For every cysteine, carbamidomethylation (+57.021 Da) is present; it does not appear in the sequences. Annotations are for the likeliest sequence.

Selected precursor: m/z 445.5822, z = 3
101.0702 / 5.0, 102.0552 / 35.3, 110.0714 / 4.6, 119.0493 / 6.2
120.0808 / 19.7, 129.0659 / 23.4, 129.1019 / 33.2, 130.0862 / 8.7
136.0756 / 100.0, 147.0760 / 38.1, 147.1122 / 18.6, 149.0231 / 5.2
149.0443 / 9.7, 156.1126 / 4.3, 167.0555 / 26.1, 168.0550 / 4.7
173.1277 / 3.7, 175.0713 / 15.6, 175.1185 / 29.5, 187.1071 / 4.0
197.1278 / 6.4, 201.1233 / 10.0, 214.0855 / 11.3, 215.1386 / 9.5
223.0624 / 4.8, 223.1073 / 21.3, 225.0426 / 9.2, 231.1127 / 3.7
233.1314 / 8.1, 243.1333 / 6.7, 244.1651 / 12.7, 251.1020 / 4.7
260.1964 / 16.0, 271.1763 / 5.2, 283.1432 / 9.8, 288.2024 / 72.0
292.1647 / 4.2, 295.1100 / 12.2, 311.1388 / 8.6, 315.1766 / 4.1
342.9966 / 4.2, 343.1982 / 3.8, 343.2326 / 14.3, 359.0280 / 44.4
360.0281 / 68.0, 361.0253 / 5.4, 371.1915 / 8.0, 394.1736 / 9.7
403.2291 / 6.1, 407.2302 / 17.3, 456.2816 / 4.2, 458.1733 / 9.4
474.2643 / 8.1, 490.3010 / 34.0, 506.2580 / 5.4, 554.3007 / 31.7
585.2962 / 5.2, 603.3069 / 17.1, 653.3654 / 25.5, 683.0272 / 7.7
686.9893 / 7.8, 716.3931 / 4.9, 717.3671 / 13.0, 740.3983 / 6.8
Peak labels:
m/z 136.0756: immonium Y
m/z 288.2024: y2
m/z 102.0552: immonium E
m/z 175.1185: y1
m/z 603.3069: y5
m/z 474.2643: y4
m/z 403.2291: y3
m/z 506.2580: b4
m/z 585.2962: y5-H2O
m/z 271.1763: y2-NH3
m/z 716.3931: y6
m/z 456.2816: int. KDVI
m/z 292.1647: b2
m/z 343.1982: int. KDV
Match: YKDVIIEADIR (99%)
Theoretical neutral mass: 1333.7242 Da
Share of listed intensity explained: 30%
Cleavages seen: 8 of 10

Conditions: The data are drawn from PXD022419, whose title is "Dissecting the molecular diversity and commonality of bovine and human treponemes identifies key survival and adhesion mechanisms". The sample: material: cell pellet. Proteins were proteolysed with trypsin. Recorded on Q Exactive.